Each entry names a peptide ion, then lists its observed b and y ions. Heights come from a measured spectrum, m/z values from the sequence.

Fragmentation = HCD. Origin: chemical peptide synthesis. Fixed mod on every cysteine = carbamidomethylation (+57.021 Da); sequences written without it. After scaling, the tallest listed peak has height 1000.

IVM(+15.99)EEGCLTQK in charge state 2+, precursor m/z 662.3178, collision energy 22
<pre>
[147.113]=79 (y1)
[213.160]=263 (b2)
[275.171]=79 (y2)
[360.195]=263 (b3)
[376.219]=184 (y3)
[489.238]=79 (b4)
[489.303]=53 (y4)
[556.242]=1000 (y9²⁺)
[605.776]=316 (y10²⁺)
[618.280]=132 (b5)
[649.334]=53 (y5)
[706.355]=316 (y6)
[835.398]=184 (y7)
[948.417]=79 (b8)
[964.440]=395 (y8)
[1111.476]=526 (y9)
[1177.523]=26 (b10)
[1210.544]=26 (y10)
</pre>

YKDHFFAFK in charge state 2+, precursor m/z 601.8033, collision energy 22
<pre>
[147.113]=310 (y1)
[292.166]=520 (b2)
[294.181]=210 (y2)
[365.218]=120 (y3)
[407.193]=240 (b3)
[455.216]=30 (b7²⁺)
[456.224]=70 (y7²⁺)
[512.287]=160 (y4)
[520.272]=430 (y8²⁺)
[528.751]=190 (b8²⁺)
[544.251]=130 (b4)
[659.355]=180 (y5)
[691.320]=90 (b5)
[796.414]=330 (y6)
[838.388]=90 (b6)
[909.425]=190 (b7)
[911.441]=1000 (y7)
[1039.536]=30 (y8)
[1056.494]=310 (b8)
</pre>

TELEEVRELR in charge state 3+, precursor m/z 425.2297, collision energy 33
<pre>
[175.119]=140 (y1)
[231.098]=140 (b2)
[287.177]=20 (y4²⁺)
[288.203]=220 (y2)
[336.711]=170 (y5²⁺)
[401.233]=100 (y6²⁺)
[417.246]=30 (y3)
[465.754]=240 (y7²⁺)
[522.296]=1000 (y8²⁺)
[586.817]=340 (y9²⁺)
[857.436]=20 (b7)
</pre>

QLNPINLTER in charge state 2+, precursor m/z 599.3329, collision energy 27
<pre>
[175.119]=55 (y1)
[242.150]=329 (b2)
[304.162]=27 (y2)
[356.193]=164 (b3)
[373.214]=82 (y6²⁺)
[405.209]=96 (y3)
[421.740]=507 (y7²⁺)
[478.762]=151 (y8²⁺)
[518.293]=110 (y4)
[632.336]=384 (y5)
[745.420]=82 (y6)
[842.473]=1000 (y7)
[956.516]=699 (y8)
[1069.600]=41 (y9)
</pre>

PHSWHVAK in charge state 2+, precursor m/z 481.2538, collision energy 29
<pre>
[147.113]=403 (y1)
[218.150]=403 (y2)
[235.119]=1000 (b2)
[317.218]=125 (y3)
[322.151]=56 (b3)
[323.148]=278 (b5²⁺)
[372.682]=181 (b6²⁺)
[408.201]=153 (b7²⁺)
[432.727]=903 (y7²⁺)
[454.277]=139 (y4)
[508.230]=28 (b4)
[640.357]=125 (y5)
[645.289]=278 (b5)
[727.389]=875 (y6)
[744.358]=111 (b6)
[815.395]=83 (b7)
[864.448]=222 (y7)
</pre>

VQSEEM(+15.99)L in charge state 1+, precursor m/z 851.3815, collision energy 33
<pre>
[132.102]=80 (y1)
[228.134]=950 (b2)
[279.137]=1000 (y2)
[315.166]=340 (b3)
[408.180]=330 (y3)
[444.209]=150 (b4)
[537.222]=60 (y4)
[573.251]=160 (b5)
[624.255]=200 (y5)
[720.287]=60 (b6)
</pre>

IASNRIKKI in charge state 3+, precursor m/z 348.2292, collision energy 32
<pre>
[132.102]=286 (y1)
[185.128]=257 (b2)
[260.197]=1000 (y2)
[386.264]=57 (y6²⁺)
[388.292]=143 (y3)
[429.780]=514 (y7²⁺)
[456.293]=428 (b8²⁺)
[465.298]=943 (y8²⁺)
[542.305]=428 (b5)
[657.477]=57 (y5)
[771.520]=286 (y6)
[783.484]=57 (b7)
[858.552]=200 (y7)
</pre>

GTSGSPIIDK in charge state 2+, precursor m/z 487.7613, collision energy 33
<pre>
[147.113]=290 (y1)
[159.076]=400 (b2)
[262.140]=550 (y2)
[293.184]=230 (y5²⁺)
[303.130]=10 (b4)
[336.700]=60 (y6²⁺)
[375.224]=620 (y3)
[390.162]=20 (b5)
[488.308]=110 (y4)
[585.361]=1000 (y5)
[672.393]=240 (y6)
[729.414]=400 (y7)
[816.446]=830 (y8)
</pre>

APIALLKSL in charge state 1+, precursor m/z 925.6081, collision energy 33
<pre>
[169.097]=100 (b2)
[282.181]=620 (b3)
[347.229]=200 (y3)
[353.218]=1000 (b4)
[460.313]=80 (y4)
[466.302]=940 (b5)
[579.386]=310 (b6)
[644.434]=80 (y6)
[707.481]=70 (b7)
[794.513]=180 (b8)
</pre>

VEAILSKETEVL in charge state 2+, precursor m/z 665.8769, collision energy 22
<pre>
[132.102]=180 (y1)
[229.118]=550 (b2)
[231.170]=410 (y2)
[300.155]=520 (b3)
[360.213]=40 (y3)
[413.239]=450 (b4)
[461.261]=20 (y4)
[486.274]=50 (b9²⁺)
[526.324]=270 (b5)
[550.795]=710 (b10²⁺)
[551.821]=30 (y10²⁺)
[590.303]=20 (y5)
[600.330]=660 (b11²⁺)
[613.356]=90 (b6)
[616.343]=10 (y11²⁺)
[718.398]=120 (y6)
[741.451]=30 (b7)
[805.430]=470 (y7)
[870.493]=70 (b8)
[918.514]=630 (y8)
[971.541]=210 (b9)
[1031.598]=180 (y9)
[1100.583]=1000 (b10)
[1102.635]=380 (y10)
[1199.652]=210 (b11)
[1231.678]=20 (y11)
</pre>

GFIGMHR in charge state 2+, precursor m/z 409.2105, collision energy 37
<pre>
[175.119]=1000 (y1)
[205.097]=40 (b2)
[312.178]=40 (y2)
[443.218]=10 (y3)
[500.240]=250 (y4)
[613.324]=100 (y5)
</pre>

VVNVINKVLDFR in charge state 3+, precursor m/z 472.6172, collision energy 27
<pre>
[175.119]=30 (y1)
[199.144]=360 (b2)
[313.187]=170 (b3)
[322.187]=970 (y2)
[389.235]=30 (y6²⁺)
[412.255]=40 (b4)
[437.214]=100 (y3)
[446.256]=90 (y7²⁺)
[502.798]=260 (y8²⁺)
[525.340]=10 (b5)
[550.298]=180 (y4)
[552.332]=150 (y9²⁺)
[609.354]=1000 (y10²⁺)
[649.367]=140 (y5)
[658.888]=310 (y11²⁺)
[767.477]=20 (b7)
[777.462]=50 (y6)
[866.546]=10 (b8)
[891.505]=120 (y7)
[1004.589]=90 (y8)
</pre>